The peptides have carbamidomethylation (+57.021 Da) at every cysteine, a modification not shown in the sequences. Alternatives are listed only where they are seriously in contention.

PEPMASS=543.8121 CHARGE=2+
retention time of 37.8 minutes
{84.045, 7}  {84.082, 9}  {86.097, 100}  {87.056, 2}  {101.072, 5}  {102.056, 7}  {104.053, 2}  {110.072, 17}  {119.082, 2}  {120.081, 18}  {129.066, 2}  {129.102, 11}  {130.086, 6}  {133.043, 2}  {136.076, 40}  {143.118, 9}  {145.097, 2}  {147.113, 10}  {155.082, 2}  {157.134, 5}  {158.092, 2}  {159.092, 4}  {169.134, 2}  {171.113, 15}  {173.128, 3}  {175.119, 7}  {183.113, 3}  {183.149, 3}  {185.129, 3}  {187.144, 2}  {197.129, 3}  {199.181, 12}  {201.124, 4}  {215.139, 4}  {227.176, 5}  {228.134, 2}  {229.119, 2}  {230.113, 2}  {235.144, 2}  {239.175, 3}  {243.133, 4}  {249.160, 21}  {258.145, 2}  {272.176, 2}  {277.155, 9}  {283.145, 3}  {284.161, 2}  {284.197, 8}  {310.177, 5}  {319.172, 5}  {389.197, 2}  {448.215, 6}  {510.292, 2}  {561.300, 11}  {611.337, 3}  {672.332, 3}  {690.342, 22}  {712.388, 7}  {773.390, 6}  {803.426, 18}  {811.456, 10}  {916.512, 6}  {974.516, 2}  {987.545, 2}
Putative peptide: VAIIEIESGR
Chance of being right: 0.99
Alternative assignments: none found
Modified residues: none
Calculated monoisotopic mass: 1085.6081 Da
Precursor error: +1.4 ppm
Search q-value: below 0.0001
Measured neutral mass: 1085.610 Da
Matched peaks: 86.097 (immonium L/I); 690.342 (y6+); 803.426 (y7+); 171.113 (b2+); 199.181 (internal II-CO); 561.300 (y5+); 143.118 (a2+); 284.197 (b3+); 84.045 (immonium E-H2O); 175.119 (y1+); 102.056 (immonium E); 916.512 (y8+); 448.215 (y4+); 157.134 (internal AI-CO); 319.172 (y3+); 227.176 (internal II); 243.133 (internal IE); 215.139 (internal IE-CO); 185.129 (internal AI); 672.332 (y6-H2O+); 987.545 (y9+); 158.092 (y1-NH3+)

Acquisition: Proteolysis: trypsin. Fragmented using HCD.